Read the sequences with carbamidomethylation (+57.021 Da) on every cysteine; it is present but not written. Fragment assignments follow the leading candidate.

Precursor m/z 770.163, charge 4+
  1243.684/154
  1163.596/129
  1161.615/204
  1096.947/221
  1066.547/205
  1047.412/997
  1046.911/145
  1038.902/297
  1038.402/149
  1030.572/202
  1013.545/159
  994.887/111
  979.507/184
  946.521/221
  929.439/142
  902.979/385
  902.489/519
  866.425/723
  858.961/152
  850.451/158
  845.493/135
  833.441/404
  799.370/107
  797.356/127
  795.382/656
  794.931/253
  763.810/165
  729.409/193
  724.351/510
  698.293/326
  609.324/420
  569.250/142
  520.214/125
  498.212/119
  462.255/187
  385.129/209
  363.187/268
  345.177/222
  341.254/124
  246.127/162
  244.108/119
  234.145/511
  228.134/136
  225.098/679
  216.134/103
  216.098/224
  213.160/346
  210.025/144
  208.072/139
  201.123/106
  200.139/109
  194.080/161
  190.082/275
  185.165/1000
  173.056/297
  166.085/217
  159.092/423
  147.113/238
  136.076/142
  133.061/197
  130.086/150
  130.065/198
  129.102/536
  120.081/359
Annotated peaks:
147.11	y1
845.49	y7
1030.57	y9
1243.68	y11
729.41	y13^2+
794.93	y14^2+
858.96	y15^2+
341.25	b3
833.44	b7
946.52	b8
1161.62	b10
129.10	y1-18
130.09	y1-17
1013.55	y9-17
850.45	y15-17^2+
120.08	immonium F
Best candidate: KVIFSEEITNLSQMTLNVQGPSCILKK, 90%
Mods: only the fixed ones | Chemical formula: C135H229N35O42S2 | Share of listed intensity explained: 21% | Bond coverage: 11 of 26 | Protein's organism: Homo sapiens | Residues whose order the peaks leave open: K1-I3, F4-E7, T9-N10, L11-S12, T15-L16, N17-V18, Q19-G20, P21-K26

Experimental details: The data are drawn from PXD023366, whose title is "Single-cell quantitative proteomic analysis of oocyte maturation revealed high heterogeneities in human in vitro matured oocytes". In terms of species, the sample is from Homo sapiens. Recorded for this sample: material: oocyte (single cell); time: metaphase II; treatment: in vivo maturation. The digestion used trypsin. Instrument: Q Exactive HF; fragmentation: HCD.